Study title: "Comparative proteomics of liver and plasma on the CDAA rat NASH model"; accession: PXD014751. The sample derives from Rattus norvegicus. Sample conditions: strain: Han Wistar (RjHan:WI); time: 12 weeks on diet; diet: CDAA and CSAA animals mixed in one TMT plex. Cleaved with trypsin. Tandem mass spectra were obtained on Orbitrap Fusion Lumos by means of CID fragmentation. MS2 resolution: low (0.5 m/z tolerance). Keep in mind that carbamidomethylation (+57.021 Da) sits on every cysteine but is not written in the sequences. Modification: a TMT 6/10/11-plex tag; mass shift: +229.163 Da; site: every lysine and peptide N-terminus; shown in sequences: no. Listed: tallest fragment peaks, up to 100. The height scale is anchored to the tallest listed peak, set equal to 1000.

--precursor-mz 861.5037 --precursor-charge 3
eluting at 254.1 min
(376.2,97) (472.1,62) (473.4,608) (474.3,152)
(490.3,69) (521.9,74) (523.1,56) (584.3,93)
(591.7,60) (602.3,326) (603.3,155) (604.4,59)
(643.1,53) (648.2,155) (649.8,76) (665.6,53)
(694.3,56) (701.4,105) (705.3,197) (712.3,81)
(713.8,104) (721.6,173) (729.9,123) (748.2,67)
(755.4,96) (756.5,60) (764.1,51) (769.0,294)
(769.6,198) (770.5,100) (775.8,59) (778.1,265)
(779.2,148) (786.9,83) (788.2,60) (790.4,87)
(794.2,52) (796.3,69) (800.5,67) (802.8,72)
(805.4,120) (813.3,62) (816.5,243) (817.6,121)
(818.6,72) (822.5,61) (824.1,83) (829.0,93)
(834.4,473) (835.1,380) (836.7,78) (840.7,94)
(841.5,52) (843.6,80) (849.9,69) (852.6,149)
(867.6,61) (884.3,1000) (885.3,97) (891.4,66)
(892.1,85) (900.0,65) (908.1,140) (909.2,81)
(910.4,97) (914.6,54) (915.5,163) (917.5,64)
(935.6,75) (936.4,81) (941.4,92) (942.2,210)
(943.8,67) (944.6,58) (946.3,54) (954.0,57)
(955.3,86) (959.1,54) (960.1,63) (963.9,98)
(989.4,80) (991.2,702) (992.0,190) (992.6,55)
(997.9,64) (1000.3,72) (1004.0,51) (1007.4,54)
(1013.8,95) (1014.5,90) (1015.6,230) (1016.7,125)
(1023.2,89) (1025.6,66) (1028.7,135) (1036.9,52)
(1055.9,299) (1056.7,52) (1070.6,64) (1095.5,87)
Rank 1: FILPDSLPLDTLLVDVEPK [confident, 99%]
Calculated mass: 2581.5024 Da
Mass error: -5.1 ppm
Explained intensity: 46%
Bond coverage: 11 of 18
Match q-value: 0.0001
Protein: Small nuclear ribonucleoprotein Sm D1 (Snrpd1, A6KNE7)
Residues: 68-86
Organism: Rattus norvegicus
Specificity: one end was not made by the enzyme
Identified fragments:
376.2 → y1
473.4 → y2
602.3 → y3
701.4 → y4
816.5 → y5
915.5 → y6
1028.7 → y7
942.2 → y15^2
490.3 → b2
1015.6 → b7
721.6 → b11^2
778.1 → b12^2
834.4 → b13^2
991.2 → b16^2
1055.9 → b17^2
584.3 → y3-18
769.0 → b12-18^2
884.3 → b14^2 or y14^2
474.3 → y2 isotope
817.6 → y5 isotope
1016.7 → b7 isotope